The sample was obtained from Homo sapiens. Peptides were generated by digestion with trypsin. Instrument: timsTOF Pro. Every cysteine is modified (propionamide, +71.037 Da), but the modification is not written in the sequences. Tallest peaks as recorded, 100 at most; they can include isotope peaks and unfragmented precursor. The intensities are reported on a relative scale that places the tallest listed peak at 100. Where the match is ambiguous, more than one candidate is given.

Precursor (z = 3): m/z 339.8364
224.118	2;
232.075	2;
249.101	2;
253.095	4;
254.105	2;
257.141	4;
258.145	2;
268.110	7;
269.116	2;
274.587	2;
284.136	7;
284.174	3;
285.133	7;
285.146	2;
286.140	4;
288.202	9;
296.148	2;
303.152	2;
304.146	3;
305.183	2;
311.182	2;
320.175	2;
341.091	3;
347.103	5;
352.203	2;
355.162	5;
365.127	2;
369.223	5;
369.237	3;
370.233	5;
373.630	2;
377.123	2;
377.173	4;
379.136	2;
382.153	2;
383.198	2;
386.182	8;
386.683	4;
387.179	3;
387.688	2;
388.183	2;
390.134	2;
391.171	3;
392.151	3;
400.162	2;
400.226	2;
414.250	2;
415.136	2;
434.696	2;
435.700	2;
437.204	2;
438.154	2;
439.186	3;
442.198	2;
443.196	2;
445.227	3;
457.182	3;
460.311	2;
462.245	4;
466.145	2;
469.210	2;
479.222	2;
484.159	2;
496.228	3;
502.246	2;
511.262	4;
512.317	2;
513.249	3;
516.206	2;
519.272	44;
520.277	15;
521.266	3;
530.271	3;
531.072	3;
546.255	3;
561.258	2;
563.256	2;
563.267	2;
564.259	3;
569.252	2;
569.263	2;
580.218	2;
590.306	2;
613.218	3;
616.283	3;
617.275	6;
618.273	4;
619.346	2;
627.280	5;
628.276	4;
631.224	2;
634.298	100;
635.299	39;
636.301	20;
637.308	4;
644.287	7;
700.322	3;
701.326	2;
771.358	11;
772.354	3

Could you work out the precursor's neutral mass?
1016.487 Da, the result of (m/z minus 1.00728) times 3.

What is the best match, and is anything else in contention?
VFHDGCLR
Posterior probability: 0.99
Next best: nothing close

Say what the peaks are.
232.075: internal-GC
253.095: internal-HD
257.141: internal-FH-CO
285.133: internal-FH
288.202: y2
347.103: internal-DGC
377.173: y6-H2O++
386.182: y6++
386.683: y6++ isotope
400.162: internal-FHD
445.227: y3-NH3
457.182: internal-FHDG
462.245: y3
484.159: internal-HDGC
502.246: y4-NH3
519.272: y4
520.277: y4 isotope
616.283: y5-H2O
617.275: y5-NH3
618.273: y5-NH3 isotope
634.298: y5
635.299: y5 isotope
636.301: y5 2nd isotope
637.308: y5 3rd isotope
771.358: y6

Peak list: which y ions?
y2, y3, y4, y5 and y6.

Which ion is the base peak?
Peak m/z 634.298 -> y5: the last 5 residues (DGCLR), charge 1+.